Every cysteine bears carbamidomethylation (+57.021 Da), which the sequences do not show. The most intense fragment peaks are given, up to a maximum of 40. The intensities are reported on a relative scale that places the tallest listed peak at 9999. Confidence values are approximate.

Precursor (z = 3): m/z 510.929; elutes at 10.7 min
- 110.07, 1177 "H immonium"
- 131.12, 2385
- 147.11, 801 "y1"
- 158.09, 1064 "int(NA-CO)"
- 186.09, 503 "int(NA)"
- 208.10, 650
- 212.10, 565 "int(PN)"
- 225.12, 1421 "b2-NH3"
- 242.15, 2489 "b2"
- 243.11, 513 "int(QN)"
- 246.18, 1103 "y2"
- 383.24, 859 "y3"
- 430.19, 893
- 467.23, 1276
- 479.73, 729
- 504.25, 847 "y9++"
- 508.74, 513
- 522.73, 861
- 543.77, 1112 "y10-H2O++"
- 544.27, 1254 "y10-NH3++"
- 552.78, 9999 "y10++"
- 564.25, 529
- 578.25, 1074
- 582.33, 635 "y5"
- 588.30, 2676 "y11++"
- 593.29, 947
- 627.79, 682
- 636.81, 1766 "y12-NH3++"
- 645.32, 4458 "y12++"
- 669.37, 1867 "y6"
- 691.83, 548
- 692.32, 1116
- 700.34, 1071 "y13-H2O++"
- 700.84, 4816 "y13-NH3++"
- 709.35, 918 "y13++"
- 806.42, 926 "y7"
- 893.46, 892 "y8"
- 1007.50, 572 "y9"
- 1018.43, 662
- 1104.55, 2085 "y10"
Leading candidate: IQNAPNSHSAQHVK
Confidence: 0.99
Cleavages seen: 12 of 13; Measured neutral mass: 1529.765 Da; Stretches of unproven order: A10-Q11

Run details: Sample conditions: run type: standard. Fragment ions were generated by HCD. The sample consists of synthetic peptides.